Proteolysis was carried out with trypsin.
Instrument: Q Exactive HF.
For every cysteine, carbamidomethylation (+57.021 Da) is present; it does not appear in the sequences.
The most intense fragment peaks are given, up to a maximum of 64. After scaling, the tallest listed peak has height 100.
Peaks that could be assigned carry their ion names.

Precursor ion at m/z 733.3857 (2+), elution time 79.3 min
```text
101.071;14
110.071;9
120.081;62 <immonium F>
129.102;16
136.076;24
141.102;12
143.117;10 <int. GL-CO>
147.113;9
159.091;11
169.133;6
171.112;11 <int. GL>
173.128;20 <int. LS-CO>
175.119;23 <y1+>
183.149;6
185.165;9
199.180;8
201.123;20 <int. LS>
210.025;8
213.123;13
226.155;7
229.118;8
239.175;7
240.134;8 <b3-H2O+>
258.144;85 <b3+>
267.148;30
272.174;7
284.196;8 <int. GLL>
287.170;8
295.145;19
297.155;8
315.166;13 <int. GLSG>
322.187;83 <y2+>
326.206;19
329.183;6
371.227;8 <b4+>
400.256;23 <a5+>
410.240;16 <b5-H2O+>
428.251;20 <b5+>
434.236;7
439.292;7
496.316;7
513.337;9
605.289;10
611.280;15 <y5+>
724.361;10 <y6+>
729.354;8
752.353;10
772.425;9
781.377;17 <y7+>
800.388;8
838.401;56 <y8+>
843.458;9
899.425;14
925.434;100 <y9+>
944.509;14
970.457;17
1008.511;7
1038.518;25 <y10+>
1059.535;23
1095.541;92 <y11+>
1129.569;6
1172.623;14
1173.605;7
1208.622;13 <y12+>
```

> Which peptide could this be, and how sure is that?
SGLLGLSGGLSSDFR
Confidence: almost certain

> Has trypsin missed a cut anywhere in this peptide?
No missed cleavages.

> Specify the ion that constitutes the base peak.
m/z 925.434 is assigned as y9+, that is, the last 9 residues (SGGLSSDFR), charge 1+.

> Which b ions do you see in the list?
b3, b4 and b5.